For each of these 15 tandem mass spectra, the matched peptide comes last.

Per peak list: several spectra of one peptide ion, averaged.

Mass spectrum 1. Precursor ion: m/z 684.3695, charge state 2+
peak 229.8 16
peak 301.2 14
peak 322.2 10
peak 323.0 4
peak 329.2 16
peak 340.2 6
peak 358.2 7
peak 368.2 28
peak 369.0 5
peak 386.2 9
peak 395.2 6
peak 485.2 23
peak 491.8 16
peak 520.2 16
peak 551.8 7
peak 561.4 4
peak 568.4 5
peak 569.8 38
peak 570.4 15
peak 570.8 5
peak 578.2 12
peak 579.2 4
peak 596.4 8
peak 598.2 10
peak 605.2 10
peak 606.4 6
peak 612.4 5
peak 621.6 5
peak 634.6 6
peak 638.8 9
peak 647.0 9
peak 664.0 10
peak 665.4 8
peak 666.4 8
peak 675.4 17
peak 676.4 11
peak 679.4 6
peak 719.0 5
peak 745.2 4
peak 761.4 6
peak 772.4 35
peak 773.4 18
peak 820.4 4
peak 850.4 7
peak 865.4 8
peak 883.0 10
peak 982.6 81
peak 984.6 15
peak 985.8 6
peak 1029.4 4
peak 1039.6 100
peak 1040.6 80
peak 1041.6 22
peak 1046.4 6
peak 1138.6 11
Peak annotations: y2 at 322.2, y3 at 485.2, y4 at 598.2, y6 at 772.4, y8 at 982.6, y8(2+) at 491.8, y9 at 1039.6, y9(2+) at 520.2, y10 at 1138.6, y10(2+) at 569.8, b4 at 329.2, b5 at 386.2, b7 at 596.4, b11 at 1046.4, b5-H2O at 368.2, b8-H2O at 665.4, b10-H2O at 865.4, a4 at 301.2, a5 at 358.2, a7 at 568.4, precursor-H2O(2+) at 675.4, y6 iso1 at 773.4, y9 iso1 at 1040.6
Ranked matches:
  TGAVGPISSLYFR 0.99
Formula: C63H98N16O18; Order not shown by the fragments: T1-A3, P6-I7, F12-R13

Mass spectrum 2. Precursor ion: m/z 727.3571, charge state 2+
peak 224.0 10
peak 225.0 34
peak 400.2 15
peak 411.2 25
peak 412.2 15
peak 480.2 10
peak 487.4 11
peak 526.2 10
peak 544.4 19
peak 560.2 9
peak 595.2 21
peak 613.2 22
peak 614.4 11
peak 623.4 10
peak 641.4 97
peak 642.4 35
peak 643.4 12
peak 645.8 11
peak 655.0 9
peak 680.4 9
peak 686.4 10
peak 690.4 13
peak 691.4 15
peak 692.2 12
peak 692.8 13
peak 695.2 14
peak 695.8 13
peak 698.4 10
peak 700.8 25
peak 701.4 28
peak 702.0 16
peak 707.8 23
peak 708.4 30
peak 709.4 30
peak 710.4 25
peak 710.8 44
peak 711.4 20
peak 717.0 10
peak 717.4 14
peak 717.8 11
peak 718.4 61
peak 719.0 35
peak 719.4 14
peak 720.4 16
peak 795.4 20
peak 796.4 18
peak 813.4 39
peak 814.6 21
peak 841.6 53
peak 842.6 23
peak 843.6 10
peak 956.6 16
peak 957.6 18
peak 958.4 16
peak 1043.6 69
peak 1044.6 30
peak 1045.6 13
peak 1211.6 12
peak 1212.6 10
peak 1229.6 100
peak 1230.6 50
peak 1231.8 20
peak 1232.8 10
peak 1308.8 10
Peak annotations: y4 at 400.2, y5 at 487.4, y6 at 544.4, y7 at 641.4, y9 at 841.6, y10 at 956.6, y11 at 1043.6, y12 at 1229.6, b2 at 225.0, b3 at 411.2, b5 at 613.2, b7 at 813.4, y7-H2O at 623.4, y12-H2O at 1211.6, b4-H2O at 480.2, b5-H2O at 595.2, b6-H2O at 708.4, b7-H2O at 795.4, a6 at 698.4, precursor-H2O(2+) at 718.4, y7 iso1 at 642.4, b7 iso1 at 814.6, y9 iso1 at 842.6, y11 iso1 at 1044.6, y12 iso1 at 1230.6
Ranked matches:
  SHWSDLSPGSGPVK 0.99
Formula: C64H96N18O21; Order not shown by the fragments: S1-H2, L6-S7, G11-K14

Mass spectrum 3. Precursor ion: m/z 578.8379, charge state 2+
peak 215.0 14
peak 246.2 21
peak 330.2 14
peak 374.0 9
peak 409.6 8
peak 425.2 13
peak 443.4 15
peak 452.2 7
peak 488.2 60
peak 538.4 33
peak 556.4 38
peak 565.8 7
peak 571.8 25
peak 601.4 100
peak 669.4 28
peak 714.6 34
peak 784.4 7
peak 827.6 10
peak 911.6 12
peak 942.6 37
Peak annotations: y2 at 246.2, y4 at 488.2, y5 at 601.4, y6 at 714.6, y7 at 827.6, y8 at 942.6, b2 at 215.0, b3 at 330.2, b4 at 443.4, b5 at 556.4, b6 at 669.4, b8 at 911.6, b4-H2O at 425.2, b5-H2O at 538.4
Ranked matches:
  TLDLLINQAR 0.99
Formula: C50H89N15O16; Order not shown by the fragments: T1-L2, N7-Q8, A9-R10

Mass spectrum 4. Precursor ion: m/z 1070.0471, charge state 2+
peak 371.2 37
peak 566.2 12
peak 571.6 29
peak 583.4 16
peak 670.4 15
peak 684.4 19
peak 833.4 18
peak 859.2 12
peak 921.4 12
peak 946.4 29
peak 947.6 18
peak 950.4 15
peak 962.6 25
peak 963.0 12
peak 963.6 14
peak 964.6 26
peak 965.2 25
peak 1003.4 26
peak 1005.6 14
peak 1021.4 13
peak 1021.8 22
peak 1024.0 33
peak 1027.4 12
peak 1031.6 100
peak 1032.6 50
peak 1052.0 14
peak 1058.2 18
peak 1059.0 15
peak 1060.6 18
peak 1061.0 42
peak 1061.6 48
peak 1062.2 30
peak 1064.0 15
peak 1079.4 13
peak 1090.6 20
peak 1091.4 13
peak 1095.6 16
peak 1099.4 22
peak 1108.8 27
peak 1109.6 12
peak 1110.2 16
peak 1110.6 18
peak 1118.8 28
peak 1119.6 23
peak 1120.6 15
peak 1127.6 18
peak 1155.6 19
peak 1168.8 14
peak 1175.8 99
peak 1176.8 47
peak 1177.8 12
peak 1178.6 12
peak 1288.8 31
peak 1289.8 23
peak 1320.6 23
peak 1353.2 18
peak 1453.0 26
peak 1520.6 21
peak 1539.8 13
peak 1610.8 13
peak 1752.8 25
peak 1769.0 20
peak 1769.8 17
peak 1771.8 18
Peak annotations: y3 at 371.2, y5 at 571.6, y6 at 684.4, y9 at 1031.6, y10 at 1118.8, y11 at 1175.8, y12 at 1288.8, y18(2+) at 962.6, b9 at 964.6, b10 at 1021.8, b11 at 1108.8, b17 at 1769.0, b6-H2O at 583.4, b7-H2O at 670.4, b8-H2O at 833.4, b9-H2O at 946.4, b11-H2O at 1090.6, precursor-H2O(2+) at 1061.0, y9 iso1 at 1032.6, b11-H2O iso1 at 1091.4, y11 iso1 at 1176.8, y12 iso1 at 1289.8, b17 iso1 at 1769.8
Ranked matches:
  SQWGAASYIGSPSYLSLPVR 0.90
Formula: C98H147N25O29; Order not shown by the fragments: S1-Q2, W3-Y8, P12-Y14, S16-L17, P18-R20

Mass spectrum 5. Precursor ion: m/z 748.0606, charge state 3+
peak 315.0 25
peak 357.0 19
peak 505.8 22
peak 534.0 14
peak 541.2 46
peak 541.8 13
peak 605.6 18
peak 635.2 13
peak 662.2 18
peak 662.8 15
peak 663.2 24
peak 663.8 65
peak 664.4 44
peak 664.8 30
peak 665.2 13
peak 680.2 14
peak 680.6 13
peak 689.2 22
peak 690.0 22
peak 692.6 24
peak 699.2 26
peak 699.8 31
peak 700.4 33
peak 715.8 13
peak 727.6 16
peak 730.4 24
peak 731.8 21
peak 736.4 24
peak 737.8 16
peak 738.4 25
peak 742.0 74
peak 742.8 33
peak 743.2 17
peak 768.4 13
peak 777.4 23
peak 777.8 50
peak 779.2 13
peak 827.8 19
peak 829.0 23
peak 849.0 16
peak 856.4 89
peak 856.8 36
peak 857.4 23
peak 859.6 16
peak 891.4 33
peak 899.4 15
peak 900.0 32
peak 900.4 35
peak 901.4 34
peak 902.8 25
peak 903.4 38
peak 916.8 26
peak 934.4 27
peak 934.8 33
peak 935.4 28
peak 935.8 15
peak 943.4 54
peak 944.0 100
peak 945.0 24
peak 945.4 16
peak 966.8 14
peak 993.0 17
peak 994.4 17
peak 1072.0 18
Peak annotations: y11(2+) at 505.8, y14(2+) at 635.2, y15(2+) at 663.8, y16(2+) at 699.8, y18(2+) at 777.8, y19(2+) at 827.8, y20(2+) at 856.4, y21(2+) at 900.4, y22(2+) at 943.4, y23(2+) at 993.0, y25(2+) at 1072.0, b8 at 689.2, b18-H2O(2+) at 700.4, precursor-H2O(3+) at 742.0
Ranked matches:
  VSAVSSGTGVAGTTGGAGVKPADPAK 0.99
Formula: C94H160N28O35; Order not shown by the fragments: S2-A3, G9-V10, T13-G15, G16-K26

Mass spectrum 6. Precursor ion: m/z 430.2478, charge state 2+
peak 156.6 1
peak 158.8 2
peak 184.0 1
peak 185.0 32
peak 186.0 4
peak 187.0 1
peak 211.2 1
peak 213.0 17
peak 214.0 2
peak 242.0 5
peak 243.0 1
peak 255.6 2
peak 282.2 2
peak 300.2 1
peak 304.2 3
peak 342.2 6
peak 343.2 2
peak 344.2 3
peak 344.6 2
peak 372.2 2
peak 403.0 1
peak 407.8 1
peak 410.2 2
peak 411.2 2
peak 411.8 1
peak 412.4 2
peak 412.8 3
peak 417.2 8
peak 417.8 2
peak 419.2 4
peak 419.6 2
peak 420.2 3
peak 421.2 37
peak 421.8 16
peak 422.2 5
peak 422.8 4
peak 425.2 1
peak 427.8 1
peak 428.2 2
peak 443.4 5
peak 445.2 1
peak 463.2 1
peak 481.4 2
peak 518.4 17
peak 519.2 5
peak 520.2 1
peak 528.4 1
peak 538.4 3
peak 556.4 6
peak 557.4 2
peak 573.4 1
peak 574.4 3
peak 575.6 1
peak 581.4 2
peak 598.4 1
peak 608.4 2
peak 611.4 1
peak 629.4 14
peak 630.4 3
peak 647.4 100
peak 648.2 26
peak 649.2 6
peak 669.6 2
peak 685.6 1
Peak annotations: y2 at 304.2, y3 at 417.2, y4 at 518.4, y5 at 647.4, b2 at 213.0, b3 at 342.2, b4 at 443.4, b5 at 556.4, y5-H2O at 629.4, b5-H2O at 538.4, a2 at 185.0, precursor-H2O(2+) at 421.2, b5 iso1 at 557.4
Ranked matches:
  VIETLER 0.98
Formula: C37H66N10O13; Order not shown by the fragments: V1-I2, E6-R7

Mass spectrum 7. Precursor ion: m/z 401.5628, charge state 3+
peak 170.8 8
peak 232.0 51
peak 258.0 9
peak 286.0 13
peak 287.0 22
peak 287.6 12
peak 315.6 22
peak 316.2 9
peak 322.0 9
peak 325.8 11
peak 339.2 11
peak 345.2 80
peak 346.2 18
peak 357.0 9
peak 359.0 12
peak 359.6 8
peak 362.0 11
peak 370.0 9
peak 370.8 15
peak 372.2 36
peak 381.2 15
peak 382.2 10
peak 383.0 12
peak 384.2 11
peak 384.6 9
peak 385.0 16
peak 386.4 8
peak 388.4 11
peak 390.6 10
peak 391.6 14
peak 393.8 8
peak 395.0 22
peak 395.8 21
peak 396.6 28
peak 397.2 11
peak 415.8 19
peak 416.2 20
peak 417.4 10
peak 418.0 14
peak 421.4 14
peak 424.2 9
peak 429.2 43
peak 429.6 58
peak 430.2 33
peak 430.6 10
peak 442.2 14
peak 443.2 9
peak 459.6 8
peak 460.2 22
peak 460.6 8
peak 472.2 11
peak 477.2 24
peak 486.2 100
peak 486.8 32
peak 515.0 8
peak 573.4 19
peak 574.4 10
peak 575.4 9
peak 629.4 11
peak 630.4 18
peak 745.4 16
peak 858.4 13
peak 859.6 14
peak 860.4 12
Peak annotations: y2 at 232.0, y3 at 345.2, y7(2+) at 372.2, b5 at 460.2, b8 at 745.4, b9 at 858.4, b9(2+) at 429.6, b10(2+) at 486.2, y10(2+) or b11(2+) at 515.0, y5 or b6 at 573.4, y6 or b7 at 630.4
Ranked matches:
  SSVSVIGDILGR 0.99
Formula: C51H91N15O18; Order not shown by the fragments: S1-V5, I6-D8, G11-R12

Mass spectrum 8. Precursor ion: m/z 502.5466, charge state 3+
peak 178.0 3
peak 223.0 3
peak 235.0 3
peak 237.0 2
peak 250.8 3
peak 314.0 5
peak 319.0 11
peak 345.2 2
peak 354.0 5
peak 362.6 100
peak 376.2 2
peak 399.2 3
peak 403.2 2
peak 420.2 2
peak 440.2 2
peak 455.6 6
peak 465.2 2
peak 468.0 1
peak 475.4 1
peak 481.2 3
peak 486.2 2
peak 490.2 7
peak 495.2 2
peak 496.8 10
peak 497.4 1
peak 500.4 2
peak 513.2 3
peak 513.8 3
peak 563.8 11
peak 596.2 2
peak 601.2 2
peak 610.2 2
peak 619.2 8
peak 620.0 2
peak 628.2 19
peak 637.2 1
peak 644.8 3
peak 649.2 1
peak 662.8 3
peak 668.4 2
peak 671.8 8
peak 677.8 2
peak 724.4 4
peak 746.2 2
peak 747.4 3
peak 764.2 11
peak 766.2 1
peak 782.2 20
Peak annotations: y4 at 490.2, y6 at 724.4, y6(2+) at 362.6, y7(2+) at 420.2, y8(2+) at 455.6, y9(2+) at 513.2, y10(2+) at 563.8, y11(2+) at 628.2, y12(2+) at 671.8, b4 at 481.2, b5 at 596.2, b7 at 782.2, y5-NH3 at 610.2, y11-H2O(2+) at 619.2, b7-H2O at 764.2, a2 at 223.0, precursor-H2O(3+) at 496.8
Ranked matches:
  YSETDADPHNSNR 0.99
Formula: C60H88N20O26; Order not shown by the fragments: P8-H9, N10-R13

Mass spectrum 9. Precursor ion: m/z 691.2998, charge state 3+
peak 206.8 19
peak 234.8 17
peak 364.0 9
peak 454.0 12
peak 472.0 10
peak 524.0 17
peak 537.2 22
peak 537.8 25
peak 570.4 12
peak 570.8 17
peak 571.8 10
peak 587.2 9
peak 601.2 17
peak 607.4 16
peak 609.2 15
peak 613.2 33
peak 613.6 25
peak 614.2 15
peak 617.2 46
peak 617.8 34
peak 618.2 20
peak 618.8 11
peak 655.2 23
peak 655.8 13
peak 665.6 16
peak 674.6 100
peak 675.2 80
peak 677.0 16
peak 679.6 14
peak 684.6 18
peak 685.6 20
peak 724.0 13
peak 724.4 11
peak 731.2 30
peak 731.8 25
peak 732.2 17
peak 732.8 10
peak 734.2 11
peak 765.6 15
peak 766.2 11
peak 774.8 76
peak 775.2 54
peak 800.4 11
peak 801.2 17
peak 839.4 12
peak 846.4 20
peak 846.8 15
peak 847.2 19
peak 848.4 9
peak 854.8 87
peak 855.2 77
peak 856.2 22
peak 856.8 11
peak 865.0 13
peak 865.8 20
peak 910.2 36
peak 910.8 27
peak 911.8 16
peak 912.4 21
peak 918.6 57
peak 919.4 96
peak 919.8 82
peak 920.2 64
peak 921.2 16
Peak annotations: y6 at 734.2, y9(2+) at 537.2, y10(2+) at 617.2, y11(2+) at 674.6, y12(2+) at 731.2, y13(2+) at 774.8, y14(2+) at 854.8, y15(2+) at 919.4, b6 at 724.4, b7 at 839.4, b10(2+) at 613.2, precursor-H2O(3+) at 685.6
Ranked matches:
  SFEC[+57.0215]SLDC[+57.0215]PELSSHFTR 0.99
Formula: C87H130N24O31S2; Order not shown by the fragments: S1-F2, P9-E10, S12-R17

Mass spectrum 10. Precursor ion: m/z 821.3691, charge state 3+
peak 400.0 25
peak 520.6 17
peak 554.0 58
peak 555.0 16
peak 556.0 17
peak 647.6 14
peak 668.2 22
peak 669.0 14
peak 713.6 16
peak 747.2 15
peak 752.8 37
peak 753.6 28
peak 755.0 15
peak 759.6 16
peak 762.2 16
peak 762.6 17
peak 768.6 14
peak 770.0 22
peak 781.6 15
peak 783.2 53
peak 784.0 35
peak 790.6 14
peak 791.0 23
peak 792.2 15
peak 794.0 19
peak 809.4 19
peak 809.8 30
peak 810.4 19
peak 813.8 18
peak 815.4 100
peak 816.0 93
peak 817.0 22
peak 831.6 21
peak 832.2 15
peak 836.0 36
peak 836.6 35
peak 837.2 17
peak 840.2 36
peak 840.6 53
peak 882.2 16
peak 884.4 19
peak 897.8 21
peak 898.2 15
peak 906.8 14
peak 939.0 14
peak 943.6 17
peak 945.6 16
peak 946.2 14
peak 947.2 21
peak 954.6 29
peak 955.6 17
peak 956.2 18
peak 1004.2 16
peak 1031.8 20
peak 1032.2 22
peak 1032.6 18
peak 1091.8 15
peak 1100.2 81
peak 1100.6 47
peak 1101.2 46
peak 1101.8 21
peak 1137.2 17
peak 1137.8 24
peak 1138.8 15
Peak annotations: y3 at 400.0, y5 at 554.0, y6 at 668.2, y7 at 783.2, y8 at 882.2, y10(2+) at 520.6, y15(2+) at 836.0, y21(2+) at 1137.8, b12(2+) at 647.6, b14(2+) at 762.2, b15(2+) at 790.6, b16(2+) at 840.6, b17(2+) at 897.8, b20(2+) at 1031.8, b21(2+) at 1100.2, precursor-H2O(3+) at 815.4, y5 iso1 at 555.0
Ranked matches:
  STPSGFTLDDC[+57.0215]IQTGVDNPGHPF 0.99
Formula: C106H156N28O38S; Order not shown by the fragments: S1-T2, P3-L8, D9-I12, P19-G20, P22-F23

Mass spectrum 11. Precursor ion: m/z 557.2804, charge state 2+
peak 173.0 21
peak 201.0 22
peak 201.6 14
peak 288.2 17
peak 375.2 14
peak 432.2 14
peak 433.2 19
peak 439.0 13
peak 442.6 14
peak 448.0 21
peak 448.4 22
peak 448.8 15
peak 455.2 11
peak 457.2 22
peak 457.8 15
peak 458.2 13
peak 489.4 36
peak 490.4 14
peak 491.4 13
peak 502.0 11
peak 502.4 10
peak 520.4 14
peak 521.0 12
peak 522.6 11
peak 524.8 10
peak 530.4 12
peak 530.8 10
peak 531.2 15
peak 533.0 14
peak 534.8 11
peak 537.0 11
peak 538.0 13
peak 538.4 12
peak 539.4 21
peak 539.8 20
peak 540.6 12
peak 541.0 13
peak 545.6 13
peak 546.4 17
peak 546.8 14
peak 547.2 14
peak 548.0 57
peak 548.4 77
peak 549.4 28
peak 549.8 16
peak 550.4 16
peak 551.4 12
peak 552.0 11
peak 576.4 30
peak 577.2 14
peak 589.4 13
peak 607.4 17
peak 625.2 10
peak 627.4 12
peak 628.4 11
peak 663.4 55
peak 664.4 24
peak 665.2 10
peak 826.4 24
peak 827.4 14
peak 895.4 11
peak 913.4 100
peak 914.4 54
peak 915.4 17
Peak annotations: y3 at 375.2, y4 at 432.2, y5 at 489.4, y6 at 576.4, y7 at 663.4, y9 at 913.4, b4-H2O at 433.2, b6-H2O at 607.4, b3 or y2 at 288.2, y8 or b9 at 826.4, precursor-H2O(2+) at 548.4, y5 iso1 at 490.4, y7 iso1 at 664.4, y9 iso1 at 914.4
Ranked matches:
  SISYSSGGSIR 0.99
Formula: C46H76N14O18; Order not shown by the fragments: S1-I2, S3-Y4, S9-R11

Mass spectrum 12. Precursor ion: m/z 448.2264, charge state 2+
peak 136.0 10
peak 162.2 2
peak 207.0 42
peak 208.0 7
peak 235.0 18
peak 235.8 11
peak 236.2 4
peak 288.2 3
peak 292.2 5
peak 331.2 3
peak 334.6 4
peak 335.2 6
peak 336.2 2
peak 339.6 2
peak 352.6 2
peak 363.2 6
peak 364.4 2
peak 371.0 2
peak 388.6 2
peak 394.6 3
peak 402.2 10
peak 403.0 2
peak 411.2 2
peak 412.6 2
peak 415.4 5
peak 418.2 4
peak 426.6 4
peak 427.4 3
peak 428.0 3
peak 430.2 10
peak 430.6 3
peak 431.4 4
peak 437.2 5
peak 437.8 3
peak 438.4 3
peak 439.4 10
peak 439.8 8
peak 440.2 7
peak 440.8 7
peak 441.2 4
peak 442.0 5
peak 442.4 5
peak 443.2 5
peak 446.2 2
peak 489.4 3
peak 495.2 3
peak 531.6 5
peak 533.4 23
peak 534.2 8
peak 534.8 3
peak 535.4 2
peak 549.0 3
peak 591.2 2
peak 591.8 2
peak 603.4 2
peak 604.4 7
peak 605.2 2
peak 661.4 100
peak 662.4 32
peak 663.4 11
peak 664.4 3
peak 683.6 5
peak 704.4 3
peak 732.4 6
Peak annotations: y2 at 288.2, y3 at 402.2, y4 at 533.4, y5 at 604.4, y6 at 661.4, y7 at 732.4, b2 at 235.0, b3 at 292.2, b4 at 363.2, b7-NH3 at 704.4, a2 at 207.0, precursor-H2O(2+) at 439.4, y6 iso1 at 662.4
Ranked matches:
  YAGAMNLR 0.99
Formula: C38H62N12O11S; Order not shown by the fragments: L7-R8

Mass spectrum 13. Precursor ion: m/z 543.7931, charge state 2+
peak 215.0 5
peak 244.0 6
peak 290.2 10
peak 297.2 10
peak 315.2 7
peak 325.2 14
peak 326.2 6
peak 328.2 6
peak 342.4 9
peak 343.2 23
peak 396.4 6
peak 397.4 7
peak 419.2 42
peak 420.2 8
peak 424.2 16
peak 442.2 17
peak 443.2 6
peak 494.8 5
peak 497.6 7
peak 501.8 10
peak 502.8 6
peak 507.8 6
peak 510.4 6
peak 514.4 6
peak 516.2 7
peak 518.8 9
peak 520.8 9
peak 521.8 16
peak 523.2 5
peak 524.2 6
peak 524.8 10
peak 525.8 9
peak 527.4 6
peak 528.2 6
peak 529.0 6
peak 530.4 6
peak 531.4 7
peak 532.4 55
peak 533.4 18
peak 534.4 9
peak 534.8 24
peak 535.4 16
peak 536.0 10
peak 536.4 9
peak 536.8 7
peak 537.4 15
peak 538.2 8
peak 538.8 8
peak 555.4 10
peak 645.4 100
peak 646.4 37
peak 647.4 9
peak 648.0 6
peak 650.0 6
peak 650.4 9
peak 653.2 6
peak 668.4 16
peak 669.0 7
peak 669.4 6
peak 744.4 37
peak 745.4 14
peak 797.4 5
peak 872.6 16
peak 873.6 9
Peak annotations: y2 at 290.2, y3 at 419.2, y4 at 532.4, y5 at 645.4, y6 at 744.4, y8 at 872.6, b2 at 215.0, b4 at 343.2, b5 at 442.2, b6 at 555.4, b7 at 668.4, b4-H2O at 325.2, b5-H2O at 424.2, b6-H2O at 537.4, b7-H2O at 650.4, a4 at 315.2, a6 at 527.4, precursor-H2O(2+) at 534.8, y3 iso1 at 420.2, b5 iso1 at 443.2, y4 iso1 at 533.4, y5 iso1 at 646.4, y6 iso1 at 745.4, y8 iso1 at 873.6
Ranked matches:
  VDGAVLLEDR 0.99
Formula: C46H79N13O17; Order not shown by the fragments: V1-D2, G3-A4, D9-R10

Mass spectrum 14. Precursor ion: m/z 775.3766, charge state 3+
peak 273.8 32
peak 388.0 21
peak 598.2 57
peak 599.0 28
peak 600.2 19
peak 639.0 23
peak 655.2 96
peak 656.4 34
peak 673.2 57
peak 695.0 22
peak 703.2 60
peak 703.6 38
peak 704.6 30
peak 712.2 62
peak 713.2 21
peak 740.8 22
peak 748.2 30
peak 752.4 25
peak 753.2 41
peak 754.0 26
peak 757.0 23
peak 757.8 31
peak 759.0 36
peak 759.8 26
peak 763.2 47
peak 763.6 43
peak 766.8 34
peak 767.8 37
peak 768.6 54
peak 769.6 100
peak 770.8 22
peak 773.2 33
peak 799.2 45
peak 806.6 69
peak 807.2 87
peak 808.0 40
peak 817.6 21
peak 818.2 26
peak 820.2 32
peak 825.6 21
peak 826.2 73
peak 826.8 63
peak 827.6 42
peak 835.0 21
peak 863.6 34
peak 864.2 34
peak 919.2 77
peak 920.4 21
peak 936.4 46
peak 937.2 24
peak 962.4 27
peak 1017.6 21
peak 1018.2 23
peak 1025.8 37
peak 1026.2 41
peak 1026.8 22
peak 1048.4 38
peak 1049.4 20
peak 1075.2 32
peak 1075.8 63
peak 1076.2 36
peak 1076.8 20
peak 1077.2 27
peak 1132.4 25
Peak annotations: y3 at 388.0, y5 at 598.2, y6 at 655.2, y7 at 712.2, y8 at 799.2, y9 at 962.4, y12(2+) at 639.0, y13(2+) at 703.2, y14(2+) at 753.2, y15(2+) at 826.2, b7 at 673.2, b8 at 820.2, b9 at 919.2, b10 at 1048.4, b14(2+) at 763.2, b15(2+) at 807.2, b17(2+) at 864.2, b20(2+) at 1026.2, precursor-H2O(3+) at 769.6, y7 iso1 at 713.2, b10 iso1 at 1049.4
Ranked matches:
  VGSSENVFVEAQDYSGGPLNVR 0.99
Formula: C100H154N28O36; Order not shown by the fragments: V1-V7, A11-D13, P18-L19, V21-R22

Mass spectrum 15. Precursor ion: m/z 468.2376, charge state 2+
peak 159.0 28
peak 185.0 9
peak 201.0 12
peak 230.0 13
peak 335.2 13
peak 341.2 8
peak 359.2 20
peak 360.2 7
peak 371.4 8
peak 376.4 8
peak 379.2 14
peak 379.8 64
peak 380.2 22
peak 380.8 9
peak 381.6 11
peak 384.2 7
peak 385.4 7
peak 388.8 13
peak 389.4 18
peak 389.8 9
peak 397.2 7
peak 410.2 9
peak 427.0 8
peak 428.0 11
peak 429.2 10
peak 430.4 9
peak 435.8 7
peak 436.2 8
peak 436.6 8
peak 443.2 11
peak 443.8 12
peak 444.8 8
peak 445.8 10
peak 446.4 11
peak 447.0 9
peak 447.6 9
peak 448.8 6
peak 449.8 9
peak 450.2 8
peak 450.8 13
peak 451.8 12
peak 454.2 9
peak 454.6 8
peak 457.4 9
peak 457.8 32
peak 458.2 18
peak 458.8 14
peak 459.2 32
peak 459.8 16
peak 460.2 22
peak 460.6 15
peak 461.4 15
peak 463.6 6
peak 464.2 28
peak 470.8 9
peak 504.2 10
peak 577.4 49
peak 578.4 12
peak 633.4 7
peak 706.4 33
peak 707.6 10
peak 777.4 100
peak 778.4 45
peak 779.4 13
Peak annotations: y3 at 335.2, y4 at 464.2, y5 at 577.4, y6 at 706.4, y7 at 777.4, y7(2+) at 389.4, b2 at 159.0, b3 at 230.0, b4 at 359.2, b4-H2O at 341.2, b5-H2O at 454.2, precursor-H2O(2+) at 459.2, y5 iso1 at 578.4, y6 iso1 at 707.6, y7 iso1 at 778.4
Ranked matches:
  SAAELETSK 0.99
Formula: C38H66N10O17; Order not shown by the fragments: S1-A2, T7-K9

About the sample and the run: Organism(s): Danio rerio. Peptides were fragmented with CID. Low-resolution MS/MS; allow 0.5 m/z on fragment masses.